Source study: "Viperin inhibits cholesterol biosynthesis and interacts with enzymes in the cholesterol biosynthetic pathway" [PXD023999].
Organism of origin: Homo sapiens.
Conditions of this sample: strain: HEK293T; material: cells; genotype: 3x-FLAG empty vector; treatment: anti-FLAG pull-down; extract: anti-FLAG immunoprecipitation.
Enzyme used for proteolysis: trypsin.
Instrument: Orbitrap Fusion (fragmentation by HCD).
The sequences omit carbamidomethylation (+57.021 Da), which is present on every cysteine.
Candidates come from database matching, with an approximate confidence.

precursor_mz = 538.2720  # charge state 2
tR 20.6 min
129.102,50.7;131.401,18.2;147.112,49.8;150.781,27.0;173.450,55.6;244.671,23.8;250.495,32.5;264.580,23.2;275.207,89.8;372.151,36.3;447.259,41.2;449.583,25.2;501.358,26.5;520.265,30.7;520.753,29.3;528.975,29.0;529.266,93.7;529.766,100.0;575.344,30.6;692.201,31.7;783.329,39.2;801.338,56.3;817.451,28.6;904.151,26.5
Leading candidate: EENQKGDKK
Confidence in the match: almost certain
Modifications: none | Mass error: -1.0 ppm | Bonds covered: 5 of 8 | Protein's organism: Homo sapiens | Order taken from the database: N3-Q4, G6-D7
Annotation:
129.102,50.7 = y1-H2O;131.401,18.2 = none;147.112,49.8 = y1;150.781,27.0 = none;173.450,55.6 = none;244.671,23.8 = none;250.495,32.5 = none;264.580,23.2 = none;275.207,89.8 = y2;372.151,36.3 = int ENQ;447.259,41.2 = y4;449.583,25.2 = none;501.358,26.5 = none;520.265,30.7 = none;520.753,29.3 = none;528.975,29.0 = none;529.266,93.7 = prec-H2O^2;529.766,100.0 = prec-NH3^2;575.344,30.6 = y5;692.201,31.7 = none;783.329,39.2 = b7-H2O;801.338,56.3 = b7;817.451,28.6 = y7;904.151,26.5 = none